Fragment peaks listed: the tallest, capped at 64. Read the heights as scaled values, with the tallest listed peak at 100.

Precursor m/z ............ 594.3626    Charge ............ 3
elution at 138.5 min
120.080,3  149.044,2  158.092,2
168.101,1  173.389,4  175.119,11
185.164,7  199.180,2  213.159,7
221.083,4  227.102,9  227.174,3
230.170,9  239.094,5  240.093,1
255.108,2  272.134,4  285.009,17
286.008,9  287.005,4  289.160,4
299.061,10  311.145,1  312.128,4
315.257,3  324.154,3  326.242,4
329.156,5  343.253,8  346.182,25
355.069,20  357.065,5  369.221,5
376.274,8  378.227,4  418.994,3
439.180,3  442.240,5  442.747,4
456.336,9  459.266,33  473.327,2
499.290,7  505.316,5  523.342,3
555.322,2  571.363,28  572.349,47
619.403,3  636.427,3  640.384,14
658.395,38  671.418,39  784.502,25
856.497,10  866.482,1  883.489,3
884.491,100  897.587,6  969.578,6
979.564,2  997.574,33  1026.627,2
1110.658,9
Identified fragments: y1 +R 175.12; y2 +N 289.16; y3 +G 346.18; y4 +I 459.27; y5 +L 572.35; y6 +V 671.42; y7 +L 784.50; y8 +I 897.59; y9 +E 1026.63; b1 +(+229.16)-I 343.25; b2 +I 456.34; b3 +D 571.36; b4 +S 658.40; b6 +PE 884.49; b7 +I 997.57; b8 +L 1110.66; y1-NH3 158.09; y2-NH3 272.13; y3-NH3 329.16; y4-NH3 442.24; y5-NH3 555.32; b4-H2O 640.38; b6-H2O 866.48; b7-H2O 979.56; a1 315.26; a6 856.50; a7 969.58; internal LV-CO 185.16; internal IL-CO 199.18; internal LV 213.16; internal PE 227.10; internal IL 227.17; internal ILV 326.24; cleaved tag 230.17
Candidates, best first:
* (+229.16)-IIDSPEILVLIGNR (prob. 0.99)
Calculated mass: 1780.0661 Da
Share of listed intensity explained: 77%
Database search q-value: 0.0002
Measured neutral mass: 1780.066 Da

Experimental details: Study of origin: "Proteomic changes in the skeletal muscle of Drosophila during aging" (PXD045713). Origin (species): Drosophila melanogaster. Sample details: run type: fraction series; strain: w1118; material: thorax (skeletal muscle), male; mixed conditions: age 1 week and 8 weeks; fraction: 2. For digestion, trypsin was used. Measured on Orbitrap Fusion (HCD).